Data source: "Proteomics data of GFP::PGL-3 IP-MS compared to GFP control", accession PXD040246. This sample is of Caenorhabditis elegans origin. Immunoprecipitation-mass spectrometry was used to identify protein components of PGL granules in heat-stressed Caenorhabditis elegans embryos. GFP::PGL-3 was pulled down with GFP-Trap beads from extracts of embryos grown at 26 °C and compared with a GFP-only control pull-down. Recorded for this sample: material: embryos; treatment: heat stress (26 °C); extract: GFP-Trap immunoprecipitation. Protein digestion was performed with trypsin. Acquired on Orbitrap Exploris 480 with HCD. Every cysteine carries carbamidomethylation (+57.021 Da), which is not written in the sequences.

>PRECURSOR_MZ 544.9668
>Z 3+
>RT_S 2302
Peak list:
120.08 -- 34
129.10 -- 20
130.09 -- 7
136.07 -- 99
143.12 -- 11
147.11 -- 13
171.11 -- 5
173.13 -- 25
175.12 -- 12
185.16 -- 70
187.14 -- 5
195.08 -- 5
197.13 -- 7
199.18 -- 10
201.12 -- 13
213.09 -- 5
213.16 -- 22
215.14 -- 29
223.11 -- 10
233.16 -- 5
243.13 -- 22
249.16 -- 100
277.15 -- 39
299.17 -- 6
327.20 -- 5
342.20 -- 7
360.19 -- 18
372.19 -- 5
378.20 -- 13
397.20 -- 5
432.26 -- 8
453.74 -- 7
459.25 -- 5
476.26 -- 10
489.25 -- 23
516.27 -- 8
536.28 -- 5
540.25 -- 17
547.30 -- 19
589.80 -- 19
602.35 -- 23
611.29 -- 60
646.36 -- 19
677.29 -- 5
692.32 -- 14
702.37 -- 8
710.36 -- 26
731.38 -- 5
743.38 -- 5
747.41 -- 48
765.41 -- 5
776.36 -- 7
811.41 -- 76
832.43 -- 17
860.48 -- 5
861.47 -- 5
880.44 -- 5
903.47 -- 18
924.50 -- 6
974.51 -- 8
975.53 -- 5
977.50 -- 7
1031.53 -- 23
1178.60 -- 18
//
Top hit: VIEIFGAATEPTKEK
Reliability: 99%
PTMs: none
Backbone bonds with an ion: 10 of 14
Precursor neutral mass: 1631.879 Da
Order not fixed by the main ion series: V1-I2, P11-E14
Fragment assignments: 147.11: y1 | 731.38: y6 | 832.43: y7 | 903.47: y8 | 974.51: y9 | 516.27: y10^2 | 1178.60: y11 | 589.80: y11^2 | 213.16: b2 | 342.20: b3 | 602.35: b5 | 1031.53: b10 | 129.10: y1-H2O | 130.09: y1-NH3 | 185.16: a2 | 327.20: internal PTK | 120.08: F immonium